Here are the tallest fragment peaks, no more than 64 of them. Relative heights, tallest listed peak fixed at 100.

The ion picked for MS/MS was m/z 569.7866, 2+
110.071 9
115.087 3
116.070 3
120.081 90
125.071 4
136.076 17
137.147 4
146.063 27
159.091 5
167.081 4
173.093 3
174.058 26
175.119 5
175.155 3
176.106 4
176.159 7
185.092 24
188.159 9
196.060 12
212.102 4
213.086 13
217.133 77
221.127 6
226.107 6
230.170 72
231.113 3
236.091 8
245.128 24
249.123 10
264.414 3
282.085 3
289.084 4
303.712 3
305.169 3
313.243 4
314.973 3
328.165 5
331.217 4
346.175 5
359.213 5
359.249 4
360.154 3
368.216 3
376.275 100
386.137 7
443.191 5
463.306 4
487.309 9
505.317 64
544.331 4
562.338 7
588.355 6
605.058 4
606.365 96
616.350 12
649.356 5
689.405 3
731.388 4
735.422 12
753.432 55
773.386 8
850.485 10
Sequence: (+42.01)-MDPFTEK(+229.16)
How sure: almost certain, 99%
PTMs: acetylation on the N-terminus and a TMT 6/10/11-plex tag on K7
Calculated monoisotopic mass: 1137.5579 Da
Error: +0.7 ppm
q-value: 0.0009
Protein match: Anillin (ANLN, Q9NQW6)
Location: 1-7
Organism: Homo sapiens
Measured neutral mass: 1137.559 Da
Peak annotations:
y1	376.275
y2	505.317
y3	606.365
y4	753.432
y5	850.485
b1	174.058
b2	289.084
b3	386.137
y1-NH3	359.249
y2-H2O	487.309
y3-H2O	588.355
y4-H2O	735.422
y4-H2O 2+	368.216
a1	146.063
int DP-CO	185.092
int DP	213.086
int PF-CO	217.133
int FT-CO	221.127
int FT-H2O	231.113
int PF	245.128
int FT	249.123
int PFT-H2O	328.165
int PFT	346.175
int DPF	360.154
immonium F	120.081
cleaved tag	230.170

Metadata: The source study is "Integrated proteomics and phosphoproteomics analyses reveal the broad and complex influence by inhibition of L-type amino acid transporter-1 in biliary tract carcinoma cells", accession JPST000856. The biological source of the sample is Homo sapiens. Digestion protease: trypsin. Data were collected on Q Exactive.